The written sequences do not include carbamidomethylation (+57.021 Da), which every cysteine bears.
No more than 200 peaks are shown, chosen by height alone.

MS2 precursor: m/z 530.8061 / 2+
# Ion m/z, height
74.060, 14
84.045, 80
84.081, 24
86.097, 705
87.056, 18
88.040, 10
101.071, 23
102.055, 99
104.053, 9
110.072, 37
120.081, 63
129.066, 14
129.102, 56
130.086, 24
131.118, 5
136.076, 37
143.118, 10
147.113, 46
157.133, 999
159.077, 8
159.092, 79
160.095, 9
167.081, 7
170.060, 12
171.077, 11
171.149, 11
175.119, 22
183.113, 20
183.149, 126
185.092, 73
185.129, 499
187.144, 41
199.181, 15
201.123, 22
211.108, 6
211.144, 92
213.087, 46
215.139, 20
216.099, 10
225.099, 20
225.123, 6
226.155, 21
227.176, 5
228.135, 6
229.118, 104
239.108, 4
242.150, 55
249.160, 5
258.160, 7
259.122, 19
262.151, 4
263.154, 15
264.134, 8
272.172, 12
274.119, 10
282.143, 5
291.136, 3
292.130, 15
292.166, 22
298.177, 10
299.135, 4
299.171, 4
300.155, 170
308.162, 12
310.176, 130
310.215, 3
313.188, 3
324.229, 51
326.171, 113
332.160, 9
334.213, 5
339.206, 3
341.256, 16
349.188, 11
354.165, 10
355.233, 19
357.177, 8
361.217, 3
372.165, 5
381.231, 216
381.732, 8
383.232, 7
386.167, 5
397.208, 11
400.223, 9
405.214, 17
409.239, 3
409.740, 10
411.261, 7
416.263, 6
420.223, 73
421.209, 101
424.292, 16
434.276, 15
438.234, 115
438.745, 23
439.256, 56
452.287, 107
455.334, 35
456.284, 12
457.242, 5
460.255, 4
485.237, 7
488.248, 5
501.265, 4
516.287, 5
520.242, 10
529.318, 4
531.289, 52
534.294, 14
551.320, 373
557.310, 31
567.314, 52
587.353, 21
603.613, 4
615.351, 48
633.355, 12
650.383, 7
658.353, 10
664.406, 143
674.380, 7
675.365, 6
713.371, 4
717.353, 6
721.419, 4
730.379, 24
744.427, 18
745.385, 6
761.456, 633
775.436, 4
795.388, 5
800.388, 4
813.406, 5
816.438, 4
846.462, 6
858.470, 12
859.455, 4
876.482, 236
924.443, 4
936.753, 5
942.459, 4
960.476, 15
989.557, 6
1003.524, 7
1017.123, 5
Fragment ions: 84.045 = immonium Q-NH3, 84.081 = immonium K-NH3, 86.097 = immonium L/I, 88.040 = immonium D, 101.071 = immonium Q, 129.102 = y1-H2O+, 130.086 = y1-NH3+, 136.076 = immonium Y, 147.113 = y1+, 157.133 = a2+, 183.149 = internal PI-CO, 185.092 = internal DP-CO, 185.129 = b2+, 199.181 = internal IL-CO, 201.123 = internal LD-CO, 211.144 = internal PI, 213.087 = internal DP, 227.176 = internal IL, 229.118 = internal LD, 242.150 = internal LQ, 264.134 = internal QY-CO, 282.143 = b3-H2O+, 292.130 = internal QY, 292.166 = y2-H2O+, 300.155 = b3+, 310.176 = y2+, 324.229 = internal PIL, 326.171 = internal LDP, 355.233 = internal ILQ, 381.231 = y6++, 381.732 = y6++ isotope, 397.208 = b4+, 405.214 = internal LQY, 420.223 = y3-H2O+, 421.209 = y3-NH3+, 438.234 = y3+, 438.745 = y7++, 439.256 = internal LDPI, 452.287 = internal PILQ, 534.294 = y4-NH3+, 551.320 = y4+, 615.351 = internal PILQY, 664.406 = y5+, 744.427 = y6-NH3+, 761.456 = y6+, 858.470 = y7-H2O+, 859.455 = y7-NH3+, 876.482 = y7+
Call: ALDPILQYK, confident, 99%
Modified residues: none; Formula: C50H81N11O14; Theoretical neutral mass: 1059.5964 Da; Error: +1.1 ppm; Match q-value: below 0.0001; Neutral mass: 1059.598 Da; Order not fixed by the main ion series: A1-L2

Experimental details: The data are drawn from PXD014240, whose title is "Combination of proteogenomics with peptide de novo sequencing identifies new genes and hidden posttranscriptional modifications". Sampled organism(s): Sordaria macrospora. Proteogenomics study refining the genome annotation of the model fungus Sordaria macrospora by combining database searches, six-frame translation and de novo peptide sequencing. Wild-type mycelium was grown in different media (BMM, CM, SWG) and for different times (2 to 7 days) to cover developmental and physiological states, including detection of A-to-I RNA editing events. Conditions of this sample: strain: R19027 (wild type); genotype: wild type; genome: PRJNA391581; material: mycelium; time: 7 days; medium: BMM liquid medium; method: trypsin digestion, pH 8. Proteins were cut into peptides with trypsin.